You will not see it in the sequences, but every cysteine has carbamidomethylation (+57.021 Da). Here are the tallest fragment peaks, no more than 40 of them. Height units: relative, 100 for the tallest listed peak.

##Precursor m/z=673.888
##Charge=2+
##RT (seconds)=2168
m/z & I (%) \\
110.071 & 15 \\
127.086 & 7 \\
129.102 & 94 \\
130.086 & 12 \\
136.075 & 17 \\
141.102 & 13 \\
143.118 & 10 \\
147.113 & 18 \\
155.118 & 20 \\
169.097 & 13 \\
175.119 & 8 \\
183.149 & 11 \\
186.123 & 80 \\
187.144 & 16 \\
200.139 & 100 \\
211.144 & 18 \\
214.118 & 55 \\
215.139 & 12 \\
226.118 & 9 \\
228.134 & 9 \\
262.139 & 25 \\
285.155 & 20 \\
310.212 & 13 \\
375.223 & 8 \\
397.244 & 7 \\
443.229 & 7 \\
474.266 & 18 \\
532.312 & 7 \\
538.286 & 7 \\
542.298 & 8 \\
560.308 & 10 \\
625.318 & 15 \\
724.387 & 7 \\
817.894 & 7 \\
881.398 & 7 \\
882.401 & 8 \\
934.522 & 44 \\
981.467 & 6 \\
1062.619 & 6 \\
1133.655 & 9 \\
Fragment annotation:
y1: 147.113
y2: 262.139
y3: 375.223
y4: 538.286
y5: 625.318
y6: 724.387
y8: 934.522
y9: 1062.619
y10: 1133.655
b2: 214.118
b3: 285.155
y1-H2O: 129.102
y1-NH3: 130.086
a2: 186.123
internal PL-CO: 183.149
internal AK: 200.139
internal PL: 211.144
internal PLV: 310.212
internal PLVS: 397.244
internal PLVSY: 560.308
imm. Y: 136.075
Call: NVAKPLVSYIDK
Confidence in the match: very strong, 99%
Elemental formula: C62H103N15O18; Calculated monoisotopic mass: 1345.7606 Da; Cleavages seen: 9 of 11; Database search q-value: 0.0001; Measured neutral mass: 1345.761 Da; Residues whose order the peaks leave open: N1-V2, P5-L6

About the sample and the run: The sample is from Escherichia coli. The proteins were cleaved with trypsin. Tandem mass spectra were obtained on Q Exactive by means of HCD fragmentation.